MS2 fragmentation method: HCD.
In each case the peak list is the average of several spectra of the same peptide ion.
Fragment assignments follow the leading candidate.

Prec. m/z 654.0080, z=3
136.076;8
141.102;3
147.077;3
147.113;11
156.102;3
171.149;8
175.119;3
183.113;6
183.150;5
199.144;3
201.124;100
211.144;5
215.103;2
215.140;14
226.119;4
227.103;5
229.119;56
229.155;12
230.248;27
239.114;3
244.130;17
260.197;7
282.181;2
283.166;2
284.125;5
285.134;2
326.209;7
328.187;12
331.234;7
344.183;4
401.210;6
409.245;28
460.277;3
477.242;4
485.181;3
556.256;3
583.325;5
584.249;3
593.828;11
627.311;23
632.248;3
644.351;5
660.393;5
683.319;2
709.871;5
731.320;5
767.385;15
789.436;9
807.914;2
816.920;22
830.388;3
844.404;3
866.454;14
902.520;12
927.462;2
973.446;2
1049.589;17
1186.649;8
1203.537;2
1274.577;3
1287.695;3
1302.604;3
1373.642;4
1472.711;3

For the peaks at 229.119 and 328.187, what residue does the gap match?
The match is valine (V): gap 99.068, residue mass 99.068.

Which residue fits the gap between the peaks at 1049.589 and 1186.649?
The difference is 137.060, which corresponds to histidine (H), residue mass 137.059.

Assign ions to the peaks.
201.124,a2
229.119,b2
409.245,b4-H2O
816.920,y14²⁺
1049.589,y9
767.385,y13²⁺
866.454,y15²⁺
902.520,y8
328.187,b3
147.113,y1
593.828,y10²⁺
789.436,y7
171.149,internal VV-CO
1186.649,y10
331.234,y3
260.197,y2
401.210,internal SLEA
709.871,y12²⁺
660.393,y6
644.351,y11²⁺
477.242,internal FIES
1287.695,y11
460.277,y4
199.144,internal VV
485.181,internal DMTH
239.114,internal TH
285.134,internal HF
215.103,internal VD
807.914,y14-H2O²⁺

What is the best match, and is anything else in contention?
{"DLVVDMTHFIESLEAIK": 0.99}